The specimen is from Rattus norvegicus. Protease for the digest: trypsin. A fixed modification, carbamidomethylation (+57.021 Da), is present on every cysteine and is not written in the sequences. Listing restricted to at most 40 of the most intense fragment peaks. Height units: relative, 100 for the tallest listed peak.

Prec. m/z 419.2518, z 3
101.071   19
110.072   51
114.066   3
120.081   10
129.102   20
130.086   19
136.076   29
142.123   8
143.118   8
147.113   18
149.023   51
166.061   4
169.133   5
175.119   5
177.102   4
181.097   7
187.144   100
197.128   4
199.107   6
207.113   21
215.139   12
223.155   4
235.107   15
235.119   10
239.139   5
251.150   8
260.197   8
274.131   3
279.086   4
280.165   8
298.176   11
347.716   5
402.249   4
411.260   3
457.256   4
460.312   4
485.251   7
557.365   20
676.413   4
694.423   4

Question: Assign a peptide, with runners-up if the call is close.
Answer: TIAYIHPTVIK, 99%

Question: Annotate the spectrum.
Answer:
y1	147.113
y2	260.197
y4	460.312
y5	557.365
y6	694.423
y6^2	347.716
b2	215.139
y1-H2O	129.102
y1-NH3	130.086
y6-H2O	676.413
b2-H2O	197.128
a2	187.144
internal-PT-H2O	181.097
internal-PT	199.107
internal-AY-CO	207.113
internal-IH-CO	223.155
internal-AY	235.107
internal-HP	235.119
internal-IH	251.150
internal-PTV-H2O	280.165
internal-PTV	298.176
internal-PTVI	411.260
internal-AYIH	485.251
imm(H)	110.072
imm(Y)	136.076

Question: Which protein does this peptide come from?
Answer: Lipase (Lipj, M0R7L1), residues 214 to 224.

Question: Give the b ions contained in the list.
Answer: b2.